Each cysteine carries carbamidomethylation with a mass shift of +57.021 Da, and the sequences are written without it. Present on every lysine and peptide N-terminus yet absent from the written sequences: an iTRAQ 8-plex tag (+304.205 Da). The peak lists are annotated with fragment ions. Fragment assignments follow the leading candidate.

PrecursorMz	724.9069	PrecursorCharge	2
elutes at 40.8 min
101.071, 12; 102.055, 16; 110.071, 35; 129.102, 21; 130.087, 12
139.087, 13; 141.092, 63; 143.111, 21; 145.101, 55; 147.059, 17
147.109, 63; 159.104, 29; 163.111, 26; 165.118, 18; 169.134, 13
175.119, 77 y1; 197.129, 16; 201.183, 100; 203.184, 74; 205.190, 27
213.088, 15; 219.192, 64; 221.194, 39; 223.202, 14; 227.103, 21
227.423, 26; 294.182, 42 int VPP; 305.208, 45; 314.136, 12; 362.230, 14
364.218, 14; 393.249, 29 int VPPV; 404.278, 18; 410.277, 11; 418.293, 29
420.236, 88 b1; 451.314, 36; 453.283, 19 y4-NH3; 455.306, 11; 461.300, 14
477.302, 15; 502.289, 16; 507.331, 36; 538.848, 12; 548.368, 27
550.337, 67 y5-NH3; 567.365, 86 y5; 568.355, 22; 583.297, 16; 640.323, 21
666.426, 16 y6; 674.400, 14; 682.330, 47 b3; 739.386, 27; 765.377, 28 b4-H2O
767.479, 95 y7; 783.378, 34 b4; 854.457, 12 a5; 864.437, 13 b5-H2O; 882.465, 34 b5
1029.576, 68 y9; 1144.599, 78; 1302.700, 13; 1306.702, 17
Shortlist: {"DFDTVPPVVR": "very high"}
Mods: only the fixed ones
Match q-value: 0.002
Precursor neutral mass: 1447.799 Da
Order not fixed by the main ion series: F2-D3, P6-V9

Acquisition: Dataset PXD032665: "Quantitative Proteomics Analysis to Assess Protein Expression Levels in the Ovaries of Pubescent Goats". Sample species: Capra hircus. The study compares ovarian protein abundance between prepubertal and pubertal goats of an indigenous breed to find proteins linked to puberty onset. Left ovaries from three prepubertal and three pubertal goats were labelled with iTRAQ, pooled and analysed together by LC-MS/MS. Experimental condition: strain: Anhui white goat; material: ovary; itraq mix: prepubertal and pubertal ovaries. Peptides were generated by digestion with trypsin. Measurements were performed with Q Exactive HF as the instrument.